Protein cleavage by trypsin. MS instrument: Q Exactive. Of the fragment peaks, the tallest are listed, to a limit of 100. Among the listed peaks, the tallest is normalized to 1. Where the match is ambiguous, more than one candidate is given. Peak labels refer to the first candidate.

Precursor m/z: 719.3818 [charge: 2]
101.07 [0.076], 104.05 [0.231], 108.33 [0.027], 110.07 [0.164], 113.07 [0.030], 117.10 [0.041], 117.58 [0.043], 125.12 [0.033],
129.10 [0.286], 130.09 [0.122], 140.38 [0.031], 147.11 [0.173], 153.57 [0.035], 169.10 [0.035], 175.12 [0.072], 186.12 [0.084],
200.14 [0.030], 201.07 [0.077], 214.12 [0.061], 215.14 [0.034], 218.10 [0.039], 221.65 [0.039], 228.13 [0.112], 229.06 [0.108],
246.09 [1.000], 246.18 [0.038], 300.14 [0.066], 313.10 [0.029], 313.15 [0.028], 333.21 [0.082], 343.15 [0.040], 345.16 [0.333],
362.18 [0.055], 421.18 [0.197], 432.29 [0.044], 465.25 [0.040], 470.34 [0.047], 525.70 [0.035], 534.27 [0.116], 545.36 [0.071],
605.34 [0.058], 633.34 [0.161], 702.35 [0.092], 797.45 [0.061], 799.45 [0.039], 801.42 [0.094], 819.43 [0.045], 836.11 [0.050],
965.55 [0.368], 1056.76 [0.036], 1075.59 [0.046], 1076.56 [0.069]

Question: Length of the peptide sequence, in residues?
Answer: The peptide has 13 residues.

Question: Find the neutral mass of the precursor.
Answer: By the relation M = (m/z − 1.00728) × 2, M is 1436.749 Da.

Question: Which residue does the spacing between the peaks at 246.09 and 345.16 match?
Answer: A gap of 99.07 fits valine (V), residue mass 99.07.

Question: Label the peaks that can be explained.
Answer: 147.11 (y1); 246.18 (y2); 333.21 (y3); 432.29 (y4); 545.36 (y5); 797.45 (y7); 965.55 (y9); 246.09 (b2); 345.16 (b3); 129.10 (y1-H2O); 130.09 (y1-NH3); 1075.59 (y10-H2O); 1076.56 (y10-NH3); 229.06 (b2-NH3); 218.10 (a2); 169.10 (PA internal); 186.12 (NV-CO internal); 200.14 (VQ-CO internal); 214.12 (NV internal); 228.13 (VQ internal); 421.18 (PAHD internal); 465.25 (HDIV internal); 534.27 (PAHDI internal); 633.34 (PAHDIV internal); 101.07 (imm(Q)); 104.05 (imm(M)); 110.07 (imm(H))

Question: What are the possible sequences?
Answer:
1. MNVQPAHDIVSVK: 0.99

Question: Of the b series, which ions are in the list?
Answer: b2 and b3.